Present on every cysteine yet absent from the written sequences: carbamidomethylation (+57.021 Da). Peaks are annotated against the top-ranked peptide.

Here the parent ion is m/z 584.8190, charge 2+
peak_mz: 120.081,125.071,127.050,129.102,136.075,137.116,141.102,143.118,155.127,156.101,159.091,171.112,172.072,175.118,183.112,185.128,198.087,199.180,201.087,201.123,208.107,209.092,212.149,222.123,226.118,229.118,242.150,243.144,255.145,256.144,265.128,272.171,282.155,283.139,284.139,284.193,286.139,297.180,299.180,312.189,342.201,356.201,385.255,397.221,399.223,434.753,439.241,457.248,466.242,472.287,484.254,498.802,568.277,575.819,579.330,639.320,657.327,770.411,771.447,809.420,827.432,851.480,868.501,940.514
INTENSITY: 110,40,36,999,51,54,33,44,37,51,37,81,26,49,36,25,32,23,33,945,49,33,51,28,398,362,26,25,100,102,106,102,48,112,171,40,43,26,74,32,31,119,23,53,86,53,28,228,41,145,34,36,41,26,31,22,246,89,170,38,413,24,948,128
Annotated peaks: 155.13 = y1, 212.15 = y2, 299.18 = y3, 356.20 = y4, 457.25 = y5, 657.33 = y7, 770.41 = y8, 827.43 = y9, 940.51 = y10, 229.12 = b2, 342.20 = b3, 399.22 = b4, 137.12 = y1-H2O, 282.16 = y3-NH3, 439.24 = y5-H2O, 568.28 = y6-H2O, 639.32 = y7-H2O, 809.42 = y9-H2O, 201.12 = a2, 242.15 = internal GLA, 284.19 = internal IIG
Peptide call: DIIGLAETGSGK[Label:13C(6)15N(2)]
Match probability: 99%
Calculated mass: 1167.6227 Da | Precursor mass error: +0.7 ppm | Explained intensity: 40% | Backbone bonds with an ion: 9 of 11 | Protein match: Probable ATP-dependent RNA helicase DDX47 (DDX47, Q9H0S4) | Location: 63-74 | Measured neutral mass: 1167.623 Da | Order not shown by the fragments: D1-I2, A6-E7

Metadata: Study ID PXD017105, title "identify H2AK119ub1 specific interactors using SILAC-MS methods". Organism: Homo sapiens. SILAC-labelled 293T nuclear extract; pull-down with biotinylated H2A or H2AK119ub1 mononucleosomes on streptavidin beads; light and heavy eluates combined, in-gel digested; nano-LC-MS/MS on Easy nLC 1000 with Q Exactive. Experimental condition: strain: HEK293T; material: nuclear extract pull-down; extract: mononucleosome pull-down, in-gel digest; bait: H2AK119ub1 mononucleosome and unmodified H2A mononucleosome mixed. The peptides result from digestion with trypsin. The fragmentation method was HCD, and the measurements were made on Q Exactive.